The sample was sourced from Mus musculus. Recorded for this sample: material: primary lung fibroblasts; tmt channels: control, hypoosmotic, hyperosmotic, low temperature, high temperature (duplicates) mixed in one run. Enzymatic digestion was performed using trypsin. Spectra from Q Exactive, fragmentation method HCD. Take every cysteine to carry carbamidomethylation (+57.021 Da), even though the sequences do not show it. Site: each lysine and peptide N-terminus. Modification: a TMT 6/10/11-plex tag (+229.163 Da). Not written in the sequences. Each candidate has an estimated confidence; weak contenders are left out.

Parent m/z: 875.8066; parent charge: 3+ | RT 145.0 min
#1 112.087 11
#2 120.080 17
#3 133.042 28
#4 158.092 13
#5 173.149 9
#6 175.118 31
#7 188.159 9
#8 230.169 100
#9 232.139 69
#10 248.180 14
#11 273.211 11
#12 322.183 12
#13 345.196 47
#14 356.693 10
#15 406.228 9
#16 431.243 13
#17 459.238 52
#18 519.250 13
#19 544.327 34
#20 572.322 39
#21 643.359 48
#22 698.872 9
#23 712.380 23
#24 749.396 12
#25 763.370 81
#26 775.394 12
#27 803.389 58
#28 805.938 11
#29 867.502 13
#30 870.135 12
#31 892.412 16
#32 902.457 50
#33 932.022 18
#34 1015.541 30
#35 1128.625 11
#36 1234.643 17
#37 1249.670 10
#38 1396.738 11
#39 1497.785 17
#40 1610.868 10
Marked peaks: 175.118 -> y1 +R; 232.139 -> y2 +G; 519.250 -> y5 +GTE; 763.370 -> y7 +PF; 892.412 -> y8 +E; 1249.670 -> y9 +K; 1396.738 -> y10 +F; 698.872 -> y10++; 1497.785 -> y11 +T; 749.396 -> y11++; 1610.868 -> y12 +L; 805.938 -> y12++; 345.196 -> b1 +D; 459.238 -> b2 +N; 572.322 -> b3 +I; 643.359 -> b4 +A; 803.389 -> b5 +C; 902.457 -> b6 +V; 1015.541 -> b7 +I; 1128.625 -> b8 +L; 867.502 -> b11++ +TFK; 932.022 -> b12++ +E; 158.092 -> y1-NH3; 431.243 -> a2; 544.327 -> a3; 775.394 -> a5; 870.135 -> parent-NH3+++; 112.087 -> imm R-NH3; 120.080 -> imm F; 133.042 -> imm C(cam); 230.169 -> cleaved tag
Match: DNIACVILTFKEPFGTEGR (0.99)
Modified residues: only the fixed ones | Molecular formula: C112[13C]8H191N27[15N]2O34S | Precursor mass error: -2.2 ppm | Share of listed intensity explained: 89% | Backbone bonds with an ion: 15 of 18 | Residues whose order the peaks leave open: P13-F14, G15-E17